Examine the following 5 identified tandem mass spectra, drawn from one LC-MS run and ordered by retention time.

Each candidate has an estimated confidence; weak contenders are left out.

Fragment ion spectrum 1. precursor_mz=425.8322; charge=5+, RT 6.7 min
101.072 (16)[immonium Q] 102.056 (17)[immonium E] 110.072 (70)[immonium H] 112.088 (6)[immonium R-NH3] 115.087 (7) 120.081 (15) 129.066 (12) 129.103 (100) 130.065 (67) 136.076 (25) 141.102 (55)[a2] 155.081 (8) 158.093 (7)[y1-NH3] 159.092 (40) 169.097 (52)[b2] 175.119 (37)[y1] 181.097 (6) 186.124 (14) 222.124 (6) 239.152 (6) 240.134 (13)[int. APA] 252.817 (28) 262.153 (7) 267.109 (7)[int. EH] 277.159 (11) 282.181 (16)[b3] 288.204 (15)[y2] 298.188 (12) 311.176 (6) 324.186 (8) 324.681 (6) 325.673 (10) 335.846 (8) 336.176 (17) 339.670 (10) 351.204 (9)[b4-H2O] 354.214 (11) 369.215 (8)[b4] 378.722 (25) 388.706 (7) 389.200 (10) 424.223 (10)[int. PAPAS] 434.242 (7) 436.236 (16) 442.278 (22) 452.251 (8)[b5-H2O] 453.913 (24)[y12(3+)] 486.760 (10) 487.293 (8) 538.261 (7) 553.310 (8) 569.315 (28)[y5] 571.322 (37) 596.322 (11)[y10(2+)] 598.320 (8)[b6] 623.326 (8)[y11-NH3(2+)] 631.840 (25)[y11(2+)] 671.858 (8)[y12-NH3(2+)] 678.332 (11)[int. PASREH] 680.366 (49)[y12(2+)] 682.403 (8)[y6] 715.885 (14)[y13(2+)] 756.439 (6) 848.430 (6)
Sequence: PALSTQPAPASREHLGSHIR [firm]
Precursor mass error: +2.7 ppm
From protein: Pro-interleukin-16 (IL16, Q14005)
Location: 812-831

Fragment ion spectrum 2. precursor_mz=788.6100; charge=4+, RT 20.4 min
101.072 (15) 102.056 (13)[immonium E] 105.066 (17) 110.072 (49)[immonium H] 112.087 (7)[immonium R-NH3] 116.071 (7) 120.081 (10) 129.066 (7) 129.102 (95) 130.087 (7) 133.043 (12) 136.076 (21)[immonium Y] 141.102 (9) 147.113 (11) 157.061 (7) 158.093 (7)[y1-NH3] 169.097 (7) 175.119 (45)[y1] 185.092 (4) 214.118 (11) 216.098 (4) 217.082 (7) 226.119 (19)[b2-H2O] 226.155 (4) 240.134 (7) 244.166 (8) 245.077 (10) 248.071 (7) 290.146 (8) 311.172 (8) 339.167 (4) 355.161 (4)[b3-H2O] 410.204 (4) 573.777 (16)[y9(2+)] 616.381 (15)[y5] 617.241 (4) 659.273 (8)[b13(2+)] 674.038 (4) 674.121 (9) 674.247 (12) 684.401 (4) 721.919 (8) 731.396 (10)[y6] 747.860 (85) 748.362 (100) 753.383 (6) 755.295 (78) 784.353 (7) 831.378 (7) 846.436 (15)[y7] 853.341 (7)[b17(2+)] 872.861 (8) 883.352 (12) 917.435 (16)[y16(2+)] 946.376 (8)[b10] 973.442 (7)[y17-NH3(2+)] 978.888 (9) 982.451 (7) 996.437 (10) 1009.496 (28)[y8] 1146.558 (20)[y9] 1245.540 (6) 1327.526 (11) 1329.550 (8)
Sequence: KDEATDGGGDNKEGEDSSVIHYDDKAIER as its M+1 isotope [good]
From protein: Chromodomain-helicase-DNA-binding protein 4 (CHD4, Q14839)
Location: 1228-1256

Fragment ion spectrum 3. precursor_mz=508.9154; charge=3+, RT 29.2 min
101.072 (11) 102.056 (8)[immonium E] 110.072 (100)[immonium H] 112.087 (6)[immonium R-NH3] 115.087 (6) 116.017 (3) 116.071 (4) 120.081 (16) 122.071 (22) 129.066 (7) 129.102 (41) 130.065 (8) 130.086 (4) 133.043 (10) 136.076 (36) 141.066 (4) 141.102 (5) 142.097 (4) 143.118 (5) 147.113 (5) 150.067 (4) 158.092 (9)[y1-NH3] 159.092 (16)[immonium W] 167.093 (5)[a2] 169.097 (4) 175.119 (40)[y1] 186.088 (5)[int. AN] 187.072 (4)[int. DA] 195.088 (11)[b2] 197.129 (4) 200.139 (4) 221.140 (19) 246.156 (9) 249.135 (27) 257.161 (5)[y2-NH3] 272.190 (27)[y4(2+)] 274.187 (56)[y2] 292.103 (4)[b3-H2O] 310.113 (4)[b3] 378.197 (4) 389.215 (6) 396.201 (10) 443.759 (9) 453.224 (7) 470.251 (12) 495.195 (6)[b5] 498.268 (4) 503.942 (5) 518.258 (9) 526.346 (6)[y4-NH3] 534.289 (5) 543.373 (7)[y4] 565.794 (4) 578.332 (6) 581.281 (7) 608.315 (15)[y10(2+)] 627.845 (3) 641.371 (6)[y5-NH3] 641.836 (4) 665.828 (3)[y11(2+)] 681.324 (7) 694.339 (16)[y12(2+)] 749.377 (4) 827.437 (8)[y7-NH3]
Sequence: HGDANWGEDLRVR [firm]
Precursor mass error: +0.9 ppm
From protein: SUN domain-containing protein 2 (SUN2, Q9UH99)
Location: 90-102

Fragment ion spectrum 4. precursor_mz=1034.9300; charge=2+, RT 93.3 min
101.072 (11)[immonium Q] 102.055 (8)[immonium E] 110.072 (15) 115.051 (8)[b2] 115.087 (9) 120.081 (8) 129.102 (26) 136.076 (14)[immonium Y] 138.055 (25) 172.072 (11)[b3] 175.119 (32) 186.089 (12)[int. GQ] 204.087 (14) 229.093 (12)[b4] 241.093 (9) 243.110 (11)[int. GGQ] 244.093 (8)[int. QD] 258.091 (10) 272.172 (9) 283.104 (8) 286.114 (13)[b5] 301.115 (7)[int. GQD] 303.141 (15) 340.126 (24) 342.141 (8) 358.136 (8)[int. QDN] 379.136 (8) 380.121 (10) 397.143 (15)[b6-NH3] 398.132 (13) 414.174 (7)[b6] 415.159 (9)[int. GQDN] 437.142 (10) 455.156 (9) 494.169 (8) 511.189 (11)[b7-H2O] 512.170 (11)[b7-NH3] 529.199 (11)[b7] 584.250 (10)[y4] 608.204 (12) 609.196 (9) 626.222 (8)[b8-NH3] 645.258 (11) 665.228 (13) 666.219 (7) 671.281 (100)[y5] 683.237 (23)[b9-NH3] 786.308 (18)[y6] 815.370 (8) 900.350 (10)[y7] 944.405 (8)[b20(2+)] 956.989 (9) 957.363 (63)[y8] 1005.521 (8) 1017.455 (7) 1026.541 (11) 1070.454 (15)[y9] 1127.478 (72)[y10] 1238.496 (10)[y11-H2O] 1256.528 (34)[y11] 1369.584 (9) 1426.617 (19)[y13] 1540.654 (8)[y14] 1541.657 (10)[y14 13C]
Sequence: GGGGGQDNGLEGLGNDSRDMY [good]
Precursor mass error: -4.7 ppm
From protein: U1 small nuclear ribonucleoprotein 70 kDa (SNRNP70, P08621)
Location: 394-414

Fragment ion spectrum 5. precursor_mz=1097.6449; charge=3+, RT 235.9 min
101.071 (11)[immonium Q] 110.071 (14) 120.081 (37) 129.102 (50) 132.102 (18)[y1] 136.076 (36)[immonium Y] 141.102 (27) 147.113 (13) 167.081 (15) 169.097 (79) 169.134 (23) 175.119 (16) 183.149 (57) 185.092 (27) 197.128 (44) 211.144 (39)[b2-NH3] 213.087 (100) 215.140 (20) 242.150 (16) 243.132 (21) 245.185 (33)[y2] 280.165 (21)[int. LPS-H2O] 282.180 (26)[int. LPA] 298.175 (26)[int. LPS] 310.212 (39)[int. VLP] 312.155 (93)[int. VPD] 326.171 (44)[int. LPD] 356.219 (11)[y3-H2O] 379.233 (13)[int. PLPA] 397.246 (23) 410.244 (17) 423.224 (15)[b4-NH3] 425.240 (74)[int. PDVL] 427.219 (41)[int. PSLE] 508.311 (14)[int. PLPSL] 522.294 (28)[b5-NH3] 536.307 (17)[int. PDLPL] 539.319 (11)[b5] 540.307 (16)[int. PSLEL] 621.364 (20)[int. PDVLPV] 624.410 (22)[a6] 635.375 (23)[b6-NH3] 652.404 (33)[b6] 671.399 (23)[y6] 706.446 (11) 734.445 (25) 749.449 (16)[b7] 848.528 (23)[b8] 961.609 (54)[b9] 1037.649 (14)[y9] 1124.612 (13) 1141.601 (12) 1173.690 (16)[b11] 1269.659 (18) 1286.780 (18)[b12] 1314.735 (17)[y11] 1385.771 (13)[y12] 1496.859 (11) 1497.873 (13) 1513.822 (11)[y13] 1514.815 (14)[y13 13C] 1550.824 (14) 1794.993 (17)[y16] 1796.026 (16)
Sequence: KVPDVLPVLPDLPLPAIQANYRPLPSLELI [firm]
Precursor mass error: +2.3 ppm
From protein: Elongin-A (ELOA, Q14241)
Location: 475-504

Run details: The analysed material came from Homo sapiens. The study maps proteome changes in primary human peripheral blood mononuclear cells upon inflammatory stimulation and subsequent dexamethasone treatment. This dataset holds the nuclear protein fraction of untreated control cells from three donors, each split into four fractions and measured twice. Conditions of this sample: material: peripheral blood mononuclear cells; treatment: untreated control; extract: nuclear proteins; method: Q Exactive LC-MS/MS. Note that fragmentation was by HCD.